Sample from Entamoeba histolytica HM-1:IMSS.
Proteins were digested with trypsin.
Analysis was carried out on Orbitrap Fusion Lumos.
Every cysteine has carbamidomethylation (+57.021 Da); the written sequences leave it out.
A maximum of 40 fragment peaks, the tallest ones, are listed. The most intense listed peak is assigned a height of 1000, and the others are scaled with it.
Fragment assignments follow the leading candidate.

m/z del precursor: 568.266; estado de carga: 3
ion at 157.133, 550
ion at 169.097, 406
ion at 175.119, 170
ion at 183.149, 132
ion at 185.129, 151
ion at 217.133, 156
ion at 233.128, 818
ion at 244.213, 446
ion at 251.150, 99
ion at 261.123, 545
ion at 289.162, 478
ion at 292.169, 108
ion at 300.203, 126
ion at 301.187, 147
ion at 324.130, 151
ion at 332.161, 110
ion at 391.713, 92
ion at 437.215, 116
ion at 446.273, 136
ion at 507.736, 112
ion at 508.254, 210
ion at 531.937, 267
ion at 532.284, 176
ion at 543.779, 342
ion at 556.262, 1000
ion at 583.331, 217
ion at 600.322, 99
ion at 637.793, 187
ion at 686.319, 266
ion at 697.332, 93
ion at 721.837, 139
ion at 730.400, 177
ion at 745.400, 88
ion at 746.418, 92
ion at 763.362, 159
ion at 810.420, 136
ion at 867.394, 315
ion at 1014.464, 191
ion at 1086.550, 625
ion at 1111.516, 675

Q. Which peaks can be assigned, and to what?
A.
175.12: y1
289.16: y2
532.28: y4
867.39: y7
1014.46: y8
507.74: y8++
1111.52: y9
556.26: y9++
637.79: y10++
686.32: y11++
721.84: y12++
261.12: b2
332.16: b3
233.13: a2
169.10: PA internal

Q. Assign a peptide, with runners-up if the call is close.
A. YPAPYPFGYDKDNR
Match confidence: near certain

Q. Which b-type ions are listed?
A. b2 and b3.